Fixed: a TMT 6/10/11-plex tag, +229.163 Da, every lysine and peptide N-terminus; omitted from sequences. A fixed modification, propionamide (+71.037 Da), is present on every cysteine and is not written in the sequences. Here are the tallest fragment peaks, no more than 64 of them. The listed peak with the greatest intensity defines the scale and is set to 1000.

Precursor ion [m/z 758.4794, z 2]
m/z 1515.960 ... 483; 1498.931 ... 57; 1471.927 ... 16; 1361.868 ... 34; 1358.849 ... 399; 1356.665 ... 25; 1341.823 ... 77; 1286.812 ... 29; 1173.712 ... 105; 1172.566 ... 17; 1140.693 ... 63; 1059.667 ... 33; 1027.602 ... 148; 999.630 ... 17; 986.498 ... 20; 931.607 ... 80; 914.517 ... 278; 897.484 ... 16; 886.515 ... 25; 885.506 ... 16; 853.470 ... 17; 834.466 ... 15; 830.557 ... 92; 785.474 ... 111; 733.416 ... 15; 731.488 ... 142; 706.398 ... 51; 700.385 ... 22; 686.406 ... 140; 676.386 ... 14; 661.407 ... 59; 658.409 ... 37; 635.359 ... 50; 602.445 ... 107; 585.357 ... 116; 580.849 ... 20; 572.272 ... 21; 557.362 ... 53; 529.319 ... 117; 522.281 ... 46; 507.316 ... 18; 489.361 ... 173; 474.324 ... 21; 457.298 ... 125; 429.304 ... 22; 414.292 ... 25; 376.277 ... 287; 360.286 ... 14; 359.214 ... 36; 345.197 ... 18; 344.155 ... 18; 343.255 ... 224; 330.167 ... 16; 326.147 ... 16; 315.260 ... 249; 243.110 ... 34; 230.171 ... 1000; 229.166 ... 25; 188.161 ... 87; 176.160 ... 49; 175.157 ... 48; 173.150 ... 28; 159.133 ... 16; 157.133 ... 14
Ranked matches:
1. INQTVEILK: 99%
Mods: only the fixed ones; Elemental formula: C63[13C]8H124N14[15N]2O19; Theoretical neutral mass: 1514.9438 Da; Precursor error: +0.3 ppm; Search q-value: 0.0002; Residues whose order the peaks leave open: none
Explained peaks: cleaved tag 230.171 | prec 1515.960 | y(1) 376.277 | b(6) 914.517 | a(1) 315.260 | b(1) 343.255 | y(2) 489.361 | b(7) 1027.602 | y(4) 731.488 | b(4) 686.406 | b(2) 457.298 | b(3) 585.357 | b(5) 785.474 | y(3) 602.445 | y(8) 1173.712 | y(5) 830.557 | y(6) 931.607 | b(8) 1140.693 | a(3) 557.362 | a(4) 658.409 | int NQ 243.110 | y(7) 1059.667 | a(2) 429.304 | int NQT 344.155 | int NQT-H2O 326.147 | b(6)-NH3 897.484 | int TVE 330.167

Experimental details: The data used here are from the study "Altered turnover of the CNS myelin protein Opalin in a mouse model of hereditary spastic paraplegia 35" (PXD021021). Organism: Mus musculus. Myelin purified from brain by sucrose gradient; acetone precipitation, DTT reduction, acrylamide alkylation, trypsin digestion, TMTsixplex labelling, OFFGEL fractionation (12 fractions), StageTip desalting; Easy-nLC C18 60 min gradient, Orbitrap Velos HCD top10. Recorded for this sample: material: brain myelin; mixed conditions: wild type and FA2H knockout at 6, 13 and 17 months. The digest was prepared with trypsin. The mass spectrometer was LTQ Orbitrap Velos. Fragments with a clear isotope pattern were recalculated as singly charged ions.